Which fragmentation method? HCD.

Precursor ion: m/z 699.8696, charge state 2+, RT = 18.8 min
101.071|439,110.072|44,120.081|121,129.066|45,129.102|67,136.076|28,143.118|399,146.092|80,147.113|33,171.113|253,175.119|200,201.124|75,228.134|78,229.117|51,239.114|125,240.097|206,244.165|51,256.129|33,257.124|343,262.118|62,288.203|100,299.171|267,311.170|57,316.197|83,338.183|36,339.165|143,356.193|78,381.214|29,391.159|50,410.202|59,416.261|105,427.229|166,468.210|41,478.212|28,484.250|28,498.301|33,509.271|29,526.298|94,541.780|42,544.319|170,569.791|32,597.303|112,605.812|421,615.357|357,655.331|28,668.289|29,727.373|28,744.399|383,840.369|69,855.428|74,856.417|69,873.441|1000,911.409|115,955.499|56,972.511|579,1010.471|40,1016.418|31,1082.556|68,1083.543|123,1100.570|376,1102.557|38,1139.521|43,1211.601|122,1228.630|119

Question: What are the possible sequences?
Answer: AVQQVEEAQQLR - 99%

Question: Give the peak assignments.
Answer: immonium Q = 101.071, a2 = 143.118, b2 = 171.113, y1 = 175.119, VE-CO internal = 201.124, VQ internal = 228.134, VE internal = 229.117, QQ internal = 257.124, y2 = 288.203, b3 = 299.171, VQQ internal = 356.193, b4-NH3 = 410.202, y3 = 416.261, b4 = 427.229, a5 = 498.301, b5-NH3 = 509.271, b5 = 526.298, y9-H2O^2 = 541.780, y4 = 544.319, y10-H2O^2 = 605.812, y5 = 615.357, y6-NH3 = 727.373, y6 = 744.399, y7-NH3 = 856.417, y7 = 873.441, y8 = 972.511, y9-H2O = 1082.556, y9-NH3 = 1083.543, y9 = 1100.570, y10-NH3 = 1211.601, y10 = 1228.630